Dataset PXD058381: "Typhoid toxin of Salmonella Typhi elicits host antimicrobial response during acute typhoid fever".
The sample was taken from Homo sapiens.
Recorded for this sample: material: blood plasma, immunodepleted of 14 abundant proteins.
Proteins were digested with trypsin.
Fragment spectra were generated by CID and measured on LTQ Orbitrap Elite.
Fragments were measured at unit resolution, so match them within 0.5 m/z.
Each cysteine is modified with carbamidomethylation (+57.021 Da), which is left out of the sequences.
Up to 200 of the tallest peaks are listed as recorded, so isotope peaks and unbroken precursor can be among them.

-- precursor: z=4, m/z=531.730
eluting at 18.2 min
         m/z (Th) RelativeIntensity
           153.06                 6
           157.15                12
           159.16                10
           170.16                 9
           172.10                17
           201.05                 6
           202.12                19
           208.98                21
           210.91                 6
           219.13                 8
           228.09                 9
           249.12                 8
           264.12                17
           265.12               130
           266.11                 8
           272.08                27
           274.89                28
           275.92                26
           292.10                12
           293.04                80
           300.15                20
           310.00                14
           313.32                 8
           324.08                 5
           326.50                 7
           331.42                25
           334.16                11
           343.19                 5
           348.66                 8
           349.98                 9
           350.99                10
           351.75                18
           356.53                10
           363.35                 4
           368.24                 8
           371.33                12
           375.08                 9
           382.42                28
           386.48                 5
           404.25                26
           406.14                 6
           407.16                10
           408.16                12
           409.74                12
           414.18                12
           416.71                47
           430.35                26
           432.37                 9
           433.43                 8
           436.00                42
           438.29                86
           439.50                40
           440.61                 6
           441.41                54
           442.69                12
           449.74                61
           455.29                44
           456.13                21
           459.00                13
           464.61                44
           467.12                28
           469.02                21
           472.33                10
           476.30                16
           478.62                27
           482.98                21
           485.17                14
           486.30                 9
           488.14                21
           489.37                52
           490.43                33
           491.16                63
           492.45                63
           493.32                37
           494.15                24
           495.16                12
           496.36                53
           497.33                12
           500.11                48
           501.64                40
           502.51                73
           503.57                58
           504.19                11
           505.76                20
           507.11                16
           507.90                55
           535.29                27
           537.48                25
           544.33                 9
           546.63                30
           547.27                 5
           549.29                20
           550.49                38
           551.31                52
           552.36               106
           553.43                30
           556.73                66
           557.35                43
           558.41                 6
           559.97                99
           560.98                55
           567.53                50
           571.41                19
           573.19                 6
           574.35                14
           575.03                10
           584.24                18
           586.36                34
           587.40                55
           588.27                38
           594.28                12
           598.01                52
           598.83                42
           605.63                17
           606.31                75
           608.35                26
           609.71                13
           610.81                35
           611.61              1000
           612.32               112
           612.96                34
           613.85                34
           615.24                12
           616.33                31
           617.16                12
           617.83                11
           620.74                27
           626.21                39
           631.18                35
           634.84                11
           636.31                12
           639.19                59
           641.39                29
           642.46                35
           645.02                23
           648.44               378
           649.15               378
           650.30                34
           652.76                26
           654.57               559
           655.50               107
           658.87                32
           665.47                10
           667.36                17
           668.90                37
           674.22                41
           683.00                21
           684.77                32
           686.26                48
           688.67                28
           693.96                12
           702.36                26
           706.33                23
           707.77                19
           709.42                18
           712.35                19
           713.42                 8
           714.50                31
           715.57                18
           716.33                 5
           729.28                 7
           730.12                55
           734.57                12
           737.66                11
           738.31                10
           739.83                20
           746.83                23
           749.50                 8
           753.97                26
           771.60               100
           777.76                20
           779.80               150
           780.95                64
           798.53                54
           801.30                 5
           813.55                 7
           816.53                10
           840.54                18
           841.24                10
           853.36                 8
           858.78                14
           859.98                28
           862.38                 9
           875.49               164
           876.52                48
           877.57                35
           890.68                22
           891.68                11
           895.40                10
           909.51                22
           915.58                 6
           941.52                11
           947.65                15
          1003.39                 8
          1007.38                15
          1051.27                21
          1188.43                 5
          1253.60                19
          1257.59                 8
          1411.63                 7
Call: YENCPKDNPMYYCNKK (very likely)
Matched intensity: 34% | Backbone bonds with an ion: 5 of 15 | Protein: Attractin (ATRN, O75882) | Position in protein: 744-759 | Taxon: Homo sapiens | Neutral mass: 2122.891 Da
Annotation: 265.12 -> a2; 293.04 -> b2; 438.29 -> y6++; 552.36 -> y8++; 559.97 -> b9++; 611.61 -> y14+++; 648.44 -> y15-H2O+++; 654.57 -> y15+++; 875.49 -> y6; 876.52 -> y6 13C